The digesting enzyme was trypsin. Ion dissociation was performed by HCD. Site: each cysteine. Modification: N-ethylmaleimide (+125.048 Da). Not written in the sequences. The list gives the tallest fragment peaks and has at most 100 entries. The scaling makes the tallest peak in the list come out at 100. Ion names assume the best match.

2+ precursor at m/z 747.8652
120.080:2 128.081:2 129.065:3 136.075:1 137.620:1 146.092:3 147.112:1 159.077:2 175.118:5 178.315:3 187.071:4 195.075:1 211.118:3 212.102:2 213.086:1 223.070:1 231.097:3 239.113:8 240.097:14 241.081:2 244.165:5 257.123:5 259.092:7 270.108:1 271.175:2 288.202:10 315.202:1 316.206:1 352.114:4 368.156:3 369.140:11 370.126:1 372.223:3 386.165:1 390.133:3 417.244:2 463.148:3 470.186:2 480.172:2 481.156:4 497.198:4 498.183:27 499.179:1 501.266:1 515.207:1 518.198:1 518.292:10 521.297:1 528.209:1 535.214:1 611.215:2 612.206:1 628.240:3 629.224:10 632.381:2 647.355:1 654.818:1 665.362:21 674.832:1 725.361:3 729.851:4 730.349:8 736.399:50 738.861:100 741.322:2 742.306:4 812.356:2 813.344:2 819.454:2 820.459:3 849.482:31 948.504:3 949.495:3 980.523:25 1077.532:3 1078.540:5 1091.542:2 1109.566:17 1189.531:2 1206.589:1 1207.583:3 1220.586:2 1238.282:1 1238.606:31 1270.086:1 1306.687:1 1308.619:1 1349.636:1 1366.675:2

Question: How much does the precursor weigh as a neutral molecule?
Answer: 1493.716 Da. Working: subtract the proton mass 1.00728 from the m/z, then multiply by 2.

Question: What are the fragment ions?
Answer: {"y1 +R": 175.118, "y2 +L": 288.202, "y3 +E": 417.244, "y4 +T": 518.292, "y5 +F": 665.362, "y6 +A": 736.399, "y7 +I": 849.482, "y8 +M": 980.523, "y9 +E": 1109.566, "y10 +E": 1238.606, "y11 +Q": 1366.675, "b2 +QQ": 257.123, "b3 +E": 386.165, "b4 +E": 515.207, "y2-NH3": 271.175, "y4-NH3": 501.266, "y5-H2O": 647.355, "y9-H2O": 1091.542, "y10-H2O": 1220.586, "y11-NH3": 1349.636, "y11-H2O^2": 674.832, "b2-H2O": 239.113, "b2-NH3": 240.097, "b3-H2O": 368.156, "b3-NH3": 369.140, "b4-H2O": 497.198, "b4-NH3": 498.183, "b5-H2O": 628.240, "b5-NH3": 629.224, "b6-H2O": 741.322, "b6-NH3": 742.306, "b7-H2O": 812.356, "b7-NH3": 813.344, "b10-H2O": 1189.531, "parent-H2O^2": 738.861, "int TE-H2O": 213.086, "int TE": 231.097, "int EE-H2O": 241.081, "int EE": 259.092, "int EEM": 390.133, "immonium F": 120.080}

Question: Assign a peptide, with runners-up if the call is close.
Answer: QQEEMIAFTELR 99%

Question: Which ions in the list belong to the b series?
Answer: b2, b3 and b4.

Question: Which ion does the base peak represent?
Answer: m/z 738.861 is due to parent-H2O^2, that is, the whole peptide after loss of water.

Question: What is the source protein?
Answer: BY PROTMAP: gi|342319585|gb|EGU11532.1| putative Chromatin remodeling complex subunit Arp5 [Rhodotorula glutinis ATCC 204091] (FGENESH: predicted gene_6.52, A0A0K3CC32, Rhodotorula toruloides), residues 338 to 349 (other genes whose proteins hold it: 3).